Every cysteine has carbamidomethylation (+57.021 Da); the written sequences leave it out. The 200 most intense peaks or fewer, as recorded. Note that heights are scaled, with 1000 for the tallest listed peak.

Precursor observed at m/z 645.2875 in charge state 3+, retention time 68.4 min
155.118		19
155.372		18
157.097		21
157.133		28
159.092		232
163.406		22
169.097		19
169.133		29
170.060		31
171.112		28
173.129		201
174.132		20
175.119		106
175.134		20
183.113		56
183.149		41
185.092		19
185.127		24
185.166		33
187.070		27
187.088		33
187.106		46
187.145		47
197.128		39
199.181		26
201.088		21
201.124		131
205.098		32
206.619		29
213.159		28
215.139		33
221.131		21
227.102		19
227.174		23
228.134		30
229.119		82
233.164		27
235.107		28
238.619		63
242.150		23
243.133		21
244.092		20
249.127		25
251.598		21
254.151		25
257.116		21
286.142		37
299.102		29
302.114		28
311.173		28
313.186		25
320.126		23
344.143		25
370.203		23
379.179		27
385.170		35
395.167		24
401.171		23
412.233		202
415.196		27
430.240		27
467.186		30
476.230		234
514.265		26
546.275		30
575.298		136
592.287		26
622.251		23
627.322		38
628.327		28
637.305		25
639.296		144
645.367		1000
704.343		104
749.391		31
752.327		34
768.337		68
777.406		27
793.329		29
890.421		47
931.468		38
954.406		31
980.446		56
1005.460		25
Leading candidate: FGFDGLDLDWEYPGM(ox)R
Assignment confidence: 0.98
Theoretical neutral mass: 1932.8353 Da | Error: +2.8 ppm | Share of listed intensity explained: 36% | Bond coverage: 10 of 15 | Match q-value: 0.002 | Measured neutral mass: 1932.841 Da | Order not shown by the fragments: F1-G2, F3-D4, G5-L6, L8-D9, G14-M15
Annotated peaks: imm(W) 159.092; y1 175.119; b2-H2O 187.088; b2 205.098; y4-CH4SO 2+ 206.619; y4 2+ 238.619; int DGL 286.142; int GFD 320.126; y3 379.179; y4-CH4SO 412.233; int LDW 415.196; b4 467.186; y4 476.230; y5-CH4SO 575.298; b6 637.305; y5 639.296; y6-CH4SO 704.343; b7 752.327; y6 768.337; y7-CH4SO 890.421; y7 954.406; b9 980.446

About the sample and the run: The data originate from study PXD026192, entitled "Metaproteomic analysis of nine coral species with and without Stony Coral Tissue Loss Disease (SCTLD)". The digesting enzyme was trypsin. Instrument | Orbitrap Fusion Lumos.